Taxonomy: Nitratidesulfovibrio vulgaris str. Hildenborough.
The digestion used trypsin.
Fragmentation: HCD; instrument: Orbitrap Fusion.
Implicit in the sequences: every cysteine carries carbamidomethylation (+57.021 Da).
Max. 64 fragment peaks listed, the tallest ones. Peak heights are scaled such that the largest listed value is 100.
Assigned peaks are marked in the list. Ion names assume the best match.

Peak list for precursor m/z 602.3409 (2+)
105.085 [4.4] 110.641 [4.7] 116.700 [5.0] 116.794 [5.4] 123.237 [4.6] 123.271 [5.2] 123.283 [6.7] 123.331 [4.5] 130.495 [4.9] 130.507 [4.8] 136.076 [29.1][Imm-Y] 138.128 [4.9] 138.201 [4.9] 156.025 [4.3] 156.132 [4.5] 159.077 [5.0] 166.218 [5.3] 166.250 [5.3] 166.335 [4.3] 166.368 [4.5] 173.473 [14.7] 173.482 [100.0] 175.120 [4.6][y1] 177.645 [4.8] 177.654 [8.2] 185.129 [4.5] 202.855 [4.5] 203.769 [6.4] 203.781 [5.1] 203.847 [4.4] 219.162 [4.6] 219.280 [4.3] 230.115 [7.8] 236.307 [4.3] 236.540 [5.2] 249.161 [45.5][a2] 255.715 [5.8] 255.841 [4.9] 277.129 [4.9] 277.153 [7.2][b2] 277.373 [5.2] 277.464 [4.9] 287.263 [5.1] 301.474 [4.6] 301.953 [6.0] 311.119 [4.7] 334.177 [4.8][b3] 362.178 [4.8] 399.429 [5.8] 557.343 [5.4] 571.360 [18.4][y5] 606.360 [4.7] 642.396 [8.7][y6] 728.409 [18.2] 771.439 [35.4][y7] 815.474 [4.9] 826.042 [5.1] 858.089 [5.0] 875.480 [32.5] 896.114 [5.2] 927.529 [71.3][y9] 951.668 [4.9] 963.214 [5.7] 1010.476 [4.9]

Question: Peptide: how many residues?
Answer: Peptide length = 11 residues.

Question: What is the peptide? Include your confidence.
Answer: {"YIGVEAPSLVR": 0.99}

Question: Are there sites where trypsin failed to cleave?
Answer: No missed sites.

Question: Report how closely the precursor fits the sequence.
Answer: Error in ppm: +1.1 (calculated m/z 602.3402).

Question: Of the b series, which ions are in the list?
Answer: b2 and b3.

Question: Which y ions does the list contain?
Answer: y1, y5, y6, y7 and y9.